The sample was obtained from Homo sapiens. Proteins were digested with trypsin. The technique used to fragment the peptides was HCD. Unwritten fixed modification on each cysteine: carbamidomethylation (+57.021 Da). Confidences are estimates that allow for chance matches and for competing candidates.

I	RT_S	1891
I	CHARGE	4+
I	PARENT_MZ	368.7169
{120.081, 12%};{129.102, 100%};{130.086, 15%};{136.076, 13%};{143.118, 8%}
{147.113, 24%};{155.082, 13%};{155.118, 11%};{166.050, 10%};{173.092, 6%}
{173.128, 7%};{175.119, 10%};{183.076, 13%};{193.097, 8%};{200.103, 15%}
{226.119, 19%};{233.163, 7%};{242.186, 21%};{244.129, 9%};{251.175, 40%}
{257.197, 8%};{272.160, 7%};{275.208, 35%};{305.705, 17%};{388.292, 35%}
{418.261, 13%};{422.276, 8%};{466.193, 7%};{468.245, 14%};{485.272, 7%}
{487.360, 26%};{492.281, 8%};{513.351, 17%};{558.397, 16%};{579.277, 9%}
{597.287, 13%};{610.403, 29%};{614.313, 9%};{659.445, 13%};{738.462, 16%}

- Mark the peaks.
  129.102  y1-H2O+
130.086  y1-NH3+
147.113  y1+
183.076  b2-NH3+
200.103  b2+
257.197  y2-H2O+
272.160  int. TAV
275.208  y2+
388.292  y3+
485.272  int. DKLQ
487.360  y4+
558.397  y5+
659.445  y6+

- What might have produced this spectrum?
  1. AQEDKLQTAVLKK (confident, 99%)

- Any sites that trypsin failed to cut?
  2 skipped, after K5 and K12.

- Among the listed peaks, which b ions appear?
  b2.